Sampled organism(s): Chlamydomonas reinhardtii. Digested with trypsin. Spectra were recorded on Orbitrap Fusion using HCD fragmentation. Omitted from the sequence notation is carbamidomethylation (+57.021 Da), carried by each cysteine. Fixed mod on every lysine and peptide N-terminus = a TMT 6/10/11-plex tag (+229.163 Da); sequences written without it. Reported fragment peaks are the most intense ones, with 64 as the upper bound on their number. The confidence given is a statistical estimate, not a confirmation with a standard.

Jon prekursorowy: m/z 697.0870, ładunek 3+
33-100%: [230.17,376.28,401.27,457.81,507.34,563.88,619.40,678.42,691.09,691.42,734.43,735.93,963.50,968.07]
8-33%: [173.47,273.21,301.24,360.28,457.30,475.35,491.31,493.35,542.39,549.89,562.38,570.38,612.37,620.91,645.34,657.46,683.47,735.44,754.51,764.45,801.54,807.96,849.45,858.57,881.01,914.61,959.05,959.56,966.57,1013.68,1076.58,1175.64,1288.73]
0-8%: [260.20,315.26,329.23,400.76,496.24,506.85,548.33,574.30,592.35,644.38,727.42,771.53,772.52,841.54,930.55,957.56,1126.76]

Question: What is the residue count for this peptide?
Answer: 13 residues long.

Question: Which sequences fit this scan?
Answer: VKDIVLNDDGSVK
Match confidence: confident

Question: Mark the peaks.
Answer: tag ion (230.17), a_1 (301.24), y_1 (376.28), b_3²⁺ (401.27), b_4²⁺ (457.81), y_2 (475.35), b_5²⁺ (507.34), y_3 (562.38), b_6²⁺ (563.88), y_4 (619.40), b_7²⁺ (620.91), b_8²⁺ (678.42), precursor-H2O³⁺ (691.09), precursor-NH3³⁺ (691.42), b_9-NH3²⁺ (727.42), y_5 (734.43), b_9²⁺ (735.93), b_11²⁺ (807.96), y_6 (849.45), y_12²⁺ (881.01), b_4 (914.61), y_7 (963.50), b_5 (1013.68), y_8 (1076.58), b_6 (1126.76), y_9 (1175.64), y_10 (1288.73)

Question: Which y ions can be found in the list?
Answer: y1, y2, y3, y4, y5, y6, y7, y8, y9, y10 and y12.

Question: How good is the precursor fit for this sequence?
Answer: Calculation gives m/z 697.0872, hence an error of -0.4 ppm.